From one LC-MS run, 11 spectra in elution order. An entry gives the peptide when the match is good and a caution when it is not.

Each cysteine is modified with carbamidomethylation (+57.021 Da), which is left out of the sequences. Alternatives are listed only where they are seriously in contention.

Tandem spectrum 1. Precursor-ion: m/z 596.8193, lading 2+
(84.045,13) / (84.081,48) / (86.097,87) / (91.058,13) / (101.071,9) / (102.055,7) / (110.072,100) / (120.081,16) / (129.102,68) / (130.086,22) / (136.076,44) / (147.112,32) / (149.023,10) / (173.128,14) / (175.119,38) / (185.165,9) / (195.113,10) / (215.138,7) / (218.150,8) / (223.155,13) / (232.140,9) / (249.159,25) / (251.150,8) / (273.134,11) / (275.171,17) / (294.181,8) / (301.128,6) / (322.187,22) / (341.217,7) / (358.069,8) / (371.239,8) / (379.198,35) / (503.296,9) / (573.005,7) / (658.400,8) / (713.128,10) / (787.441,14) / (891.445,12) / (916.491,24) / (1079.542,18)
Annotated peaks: Imm-E-H2O 84.045, Imm-K-NH3 84.081, Imm-L/I 86.097, Imm-Q 101.071, Imm-E 102.055, Imm-Y 136.076, y1 175.119, a2 249.159, y5 658.400, y6 787.441, y7 916.491, y8 1079.542
Best candidate: IYEEQNIKR (prob. 0.99)
Error: -0.6 ppm
Explained intensity: 40%
Precursor neutral mass: 1191.624 Da

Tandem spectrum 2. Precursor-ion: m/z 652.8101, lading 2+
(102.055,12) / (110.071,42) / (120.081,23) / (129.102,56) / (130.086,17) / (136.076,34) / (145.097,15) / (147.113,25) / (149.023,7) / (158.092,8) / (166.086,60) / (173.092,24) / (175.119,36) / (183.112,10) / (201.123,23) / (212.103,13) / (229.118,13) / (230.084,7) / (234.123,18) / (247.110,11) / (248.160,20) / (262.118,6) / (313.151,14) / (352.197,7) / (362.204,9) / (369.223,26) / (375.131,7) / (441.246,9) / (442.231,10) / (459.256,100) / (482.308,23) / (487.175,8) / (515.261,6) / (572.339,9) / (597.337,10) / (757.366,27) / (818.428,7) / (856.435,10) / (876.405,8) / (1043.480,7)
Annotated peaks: Imm-E 102.055, y1-H2O 129.102, y1-NH3 130.086, y1 147.113, b2-CH4SO 183.112, b2 247.110, y2 248.160, int PNT 313.151, y3 362.204, y4-H2O 441.246, y4-NH3 442.231, y4 459.256, int NNEE 487.175, y5 572.339
Best candidate: VM(ox)NNEEIPNTK (prob. 0.99)
Error: -1.7 ppm
Explained intensity: 40%
Precursor neutral mass: 1303.606 Da

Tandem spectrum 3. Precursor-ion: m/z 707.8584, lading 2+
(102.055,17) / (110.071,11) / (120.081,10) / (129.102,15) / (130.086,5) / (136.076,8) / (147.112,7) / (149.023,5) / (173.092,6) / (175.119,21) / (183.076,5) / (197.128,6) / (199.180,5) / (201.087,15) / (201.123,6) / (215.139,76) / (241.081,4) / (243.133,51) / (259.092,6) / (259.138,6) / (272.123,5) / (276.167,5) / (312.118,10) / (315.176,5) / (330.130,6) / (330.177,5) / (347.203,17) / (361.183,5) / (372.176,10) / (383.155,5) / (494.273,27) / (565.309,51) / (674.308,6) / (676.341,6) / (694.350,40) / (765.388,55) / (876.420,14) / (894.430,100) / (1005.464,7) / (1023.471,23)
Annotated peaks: Imm-E 102.055, y1 175.119, a2 199.180, y3 361.183, y6 674.308
Best candidate: LLTGEVQPTDGER (prob. 0.80); LTLGEVQPTDGER (prob. 0.10)
The peaks leave doubt about the order of one residue pair.
Precursor neutral mass: 1413.702 Da

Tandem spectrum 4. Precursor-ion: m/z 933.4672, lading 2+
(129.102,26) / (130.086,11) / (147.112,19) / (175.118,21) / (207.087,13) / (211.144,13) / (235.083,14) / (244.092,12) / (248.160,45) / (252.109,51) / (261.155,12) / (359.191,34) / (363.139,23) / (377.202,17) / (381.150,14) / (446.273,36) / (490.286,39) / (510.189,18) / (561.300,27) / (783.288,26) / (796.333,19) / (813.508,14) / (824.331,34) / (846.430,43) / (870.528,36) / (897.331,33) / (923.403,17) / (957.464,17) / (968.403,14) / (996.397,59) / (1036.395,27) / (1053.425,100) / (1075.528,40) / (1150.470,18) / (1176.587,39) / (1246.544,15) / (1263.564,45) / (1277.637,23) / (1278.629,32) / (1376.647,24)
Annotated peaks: y1-H2O 129.102, y1-NH3 130.086, y1 147.112, int PL 211.144, b2-NH3 235.083, int NE 244.092, y2 248.160, b2 252.109, y3-H2O 359.191, b3-H2O 363.139, y3 377.202, b3 381.150, y4 490.286, b4 510.189, b7 783.288, y7 813.508, y8 870.528, b8 897.331, a9 968.403, b9 996.397, b10-NH3 1036.395, b10 1053.425, b11 1150.470, b12-NH3 1246.544, b12 1263.564, b13 1376.647
Best candidate: HNEETGDNVGPLIIETK (prob. 0.99)
Error: +1.7 ppm
Explained intensity: 67%
Precursor neutral mass: 1864.920 Da

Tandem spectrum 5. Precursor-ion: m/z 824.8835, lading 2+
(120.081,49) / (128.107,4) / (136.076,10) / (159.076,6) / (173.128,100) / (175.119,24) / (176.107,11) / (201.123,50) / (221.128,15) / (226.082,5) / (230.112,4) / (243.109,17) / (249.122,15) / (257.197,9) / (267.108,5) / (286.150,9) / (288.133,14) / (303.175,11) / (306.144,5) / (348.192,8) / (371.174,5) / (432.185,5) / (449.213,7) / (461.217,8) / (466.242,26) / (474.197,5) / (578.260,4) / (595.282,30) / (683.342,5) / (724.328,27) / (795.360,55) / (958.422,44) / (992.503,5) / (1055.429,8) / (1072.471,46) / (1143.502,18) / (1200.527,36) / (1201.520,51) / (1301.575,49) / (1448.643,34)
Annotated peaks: Imm-F 120.081, Imm-Y 136.076, int TG 159.076, a2 173.128, y1 175.119, b2 201.123, int FT-CO 221.128, int TGA 230.112, int GAN 243.109, int FT 249.122, y2-NH3 286.150, int FTG-H2O 288.133, y2 303.175, int FTG 306.144, b3 348.192, y3-NH3 449.213, y3 466.242, y4-NH3 578.260, y4 595.282, y5 724.328, y6 795.360, y7 958.422, y8-NH3 1055.429, y8 1072.471, y9 1143.502, y10 1200.527, y10 isotope 1201.520, y11 1301.575, y12 1448.643
Best candidate: TVFTGANYAEEYQR (prob. 0.99)
Error: -0.3 ppm
Explained intensity: 92%
Precursor neutral mass: 1647.752 Da

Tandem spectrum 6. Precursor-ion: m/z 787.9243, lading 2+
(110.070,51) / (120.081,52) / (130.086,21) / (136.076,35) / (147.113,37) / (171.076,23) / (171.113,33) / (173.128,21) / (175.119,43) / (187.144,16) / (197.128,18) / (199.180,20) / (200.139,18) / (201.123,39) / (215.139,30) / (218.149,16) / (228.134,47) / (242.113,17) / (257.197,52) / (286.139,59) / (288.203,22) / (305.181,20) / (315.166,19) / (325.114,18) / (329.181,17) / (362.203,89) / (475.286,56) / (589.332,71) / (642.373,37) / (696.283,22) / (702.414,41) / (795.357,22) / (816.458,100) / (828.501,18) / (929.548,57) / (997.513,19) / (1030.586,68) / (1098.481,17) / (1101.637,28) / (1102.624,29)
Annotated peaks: y1-NH3 130.086, y1 147.113, b2 171.113, int TI-CO 187.144, int TI-H2O 197.128, y2-H2O 200.139, y2-NH3 201.123, int TI 215.139, y2 218.149, int IN 228.134, b3 286.139, y3 305.181, int TIN 329.181, y4 362.203, y5 475.286, y6 589.332, y7 702.414, y8 816.458, y9 929.548, y10 1030.586, y11 1101.637
Best candidate: LGDSTATINLNIGSAK (prob. 0.99)
Error: +1.8 ppm
Explained intensity: 62%
Precursor neutral mass: 1573.834 Da

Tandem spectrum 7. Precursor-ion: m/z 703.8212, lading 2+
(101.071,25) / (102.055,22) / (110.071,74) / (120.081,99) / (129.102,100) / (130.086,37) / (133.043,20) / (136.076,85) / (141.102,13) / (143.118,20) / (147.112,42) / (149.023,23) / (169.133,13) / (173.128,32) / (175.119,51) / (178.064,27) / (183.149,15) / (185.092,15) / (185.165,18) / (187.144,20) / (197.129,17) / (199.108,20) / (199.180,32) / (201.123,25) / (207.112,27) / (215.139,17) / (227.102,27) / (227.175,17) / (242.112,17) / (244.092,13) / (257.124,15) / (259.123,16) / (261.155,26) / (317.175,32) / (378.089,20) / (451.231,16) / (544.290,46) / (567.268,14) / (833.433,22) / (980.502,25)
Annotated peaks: y1-H2O 129.102, y1-NH3 130.086, a1 133.043, y1 147.112, y2 261.155, b3 378.089, y4 544.290
Best candidate: CCGLCVLPWNK (prob. 0.90)
Error: -1.9 ppm
Explained intensity: 24%
Precursor neutral mass: 1405.628 Da

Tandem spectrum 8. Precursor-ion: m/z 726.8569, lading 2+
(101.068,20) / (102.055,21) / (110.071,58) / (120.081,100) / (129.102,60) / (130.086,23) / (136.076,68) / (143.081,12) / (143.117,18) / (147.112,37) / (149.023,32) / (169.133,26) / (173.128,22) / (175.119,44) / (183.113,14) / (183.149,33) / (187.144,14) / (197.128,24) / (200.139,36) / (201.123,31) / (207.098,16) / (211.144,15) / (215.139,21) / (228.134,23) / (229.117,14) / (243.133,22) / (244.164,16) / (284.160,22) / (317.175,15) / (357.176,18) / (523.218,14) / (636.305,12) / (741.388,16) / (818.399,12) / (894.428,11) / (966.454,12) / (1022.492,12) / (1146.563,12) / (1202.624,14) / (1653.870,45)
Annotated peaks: Imm-E 102.055, y1-H2O 129.102, y1-NH3 130.086, y1 147.112, b3-H2O 284.160, y4 523.218, y5 636.305, y9 1022.492
Best candidate: STLEIAAMLCSEK (prob. 0.85)
Error: -0.5 ppm
Explained intensity: 19%
Precursor neutral mass: 1451.699 Da

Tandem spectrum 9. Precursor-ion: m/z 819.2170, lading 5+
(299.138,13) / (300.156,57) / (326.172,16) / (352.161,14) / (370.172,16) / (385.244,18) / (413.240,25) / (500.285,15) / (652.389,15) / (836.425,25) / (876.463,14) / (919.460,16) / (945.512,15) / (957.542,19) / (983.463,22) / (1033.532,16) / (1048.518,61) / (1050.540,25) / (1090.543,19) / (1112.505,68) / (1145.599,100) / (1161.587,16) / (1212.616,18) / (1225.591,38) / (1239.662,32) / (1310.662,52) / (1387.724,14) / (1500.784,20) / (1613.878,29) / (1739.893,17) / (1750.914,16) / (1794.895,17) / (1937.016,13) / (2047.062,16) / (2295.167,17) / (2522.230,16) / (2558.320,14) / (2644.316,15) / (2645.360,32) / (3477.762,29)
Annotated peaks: int PID 326.172, b4-H2O 370.172, y6 652.389, b15++ 836.425, y9 957.542, y12 1239.662, y14 1500.784, y15 1613.878, y16 1750.914, y32-NH3++ 1794.895, y18 1937.016, y19-H2O 2047.062, y23 2558.320, y24 2645.360, y31 3477.762
Best candidate: ANTTVQPIDFFNVSHQEVQSVHLNFGPQHPAAHGVLR (prob. 0.90)
Error: -0.7 ppm
Explained intensity: 31%
Precursor neutral mass: 4091.049 Da

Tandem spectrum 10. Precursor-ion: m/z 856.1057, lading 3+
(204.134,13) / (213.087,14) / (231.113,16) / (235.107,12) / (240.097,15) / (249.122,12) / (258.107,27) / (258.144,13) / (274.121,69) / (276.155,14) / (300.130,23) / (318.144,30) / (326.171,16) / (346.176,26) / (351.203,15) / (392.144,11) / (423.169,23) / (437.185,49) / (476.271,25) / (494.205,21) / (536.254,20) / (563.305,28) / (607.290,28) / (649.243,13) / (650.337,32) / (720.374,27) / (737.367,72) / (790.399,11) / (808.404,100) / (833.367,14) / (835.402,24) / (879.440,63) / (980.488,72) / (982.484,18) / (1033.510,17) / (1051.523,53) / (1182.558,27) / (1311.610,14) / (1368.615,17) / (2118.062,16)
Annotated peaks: y2 204.134, b2-H2O 231.113, b2 249.122, b3-H2O 318.144, y3 351.203, y19 2118.062
Best candidate: FTSIPDLLELDHLTVSGDVYFGK (prob. 0.60)
Precursor neutral mass: 2565.295 Da
Likely co-fragmented peptide: LCYVALDFEQEM(ox)ATAASSSSLEK, charge 3, m/z 856.06; its peaks: b2 274.121, y2 276.155, b3 437.185, y4 476.271, b4 536.254, y5 563.305, b5 607.290, y6 650.337, b6 720.374, y7 737.367, y8 808.404, b7 835.402, y9 879.440, y10 980.488, y11 1051.523, b11 1368.615

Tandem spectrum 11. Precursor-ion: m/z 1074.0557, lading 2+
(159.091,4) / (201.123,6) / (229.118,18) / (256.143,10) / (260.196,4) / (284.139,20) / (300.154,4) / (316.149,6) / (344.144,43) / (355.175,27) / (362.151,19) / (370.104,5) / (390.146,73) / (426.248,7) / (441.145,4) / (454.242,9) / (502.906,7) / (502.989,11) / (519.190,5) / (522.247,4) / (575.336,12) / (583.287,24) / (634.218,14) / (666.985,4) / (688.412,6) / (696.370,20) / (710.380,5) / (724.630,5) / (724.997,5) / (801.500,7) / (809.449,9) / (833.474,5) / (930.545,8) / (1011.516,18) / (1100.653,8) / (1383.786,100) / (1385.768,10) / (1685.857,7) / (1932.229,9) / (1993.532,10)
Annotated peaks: Imm-W 159.091, y2 260.196, int AVE 300.154, int LSD 316.149, int VED 344.144, int PWA 355.175, int PWAV 454.242, y5 575.336, int PWAVE 583.287, y6 688.412, int PWAVEL 696.370, y7 801.500, y8 930.545, y10 1100.653, y12 1383.786
Best candidate: CFVEDLPWAVELLSDILK (prob. 0.90)
Error: -2.4 ppm
Explained intensity: 49%
Precursor neutral mass: 2146.097 Da

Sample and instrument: The sample under study is from Schistosoma mansoni. Proteins were proteolysed with trypsin.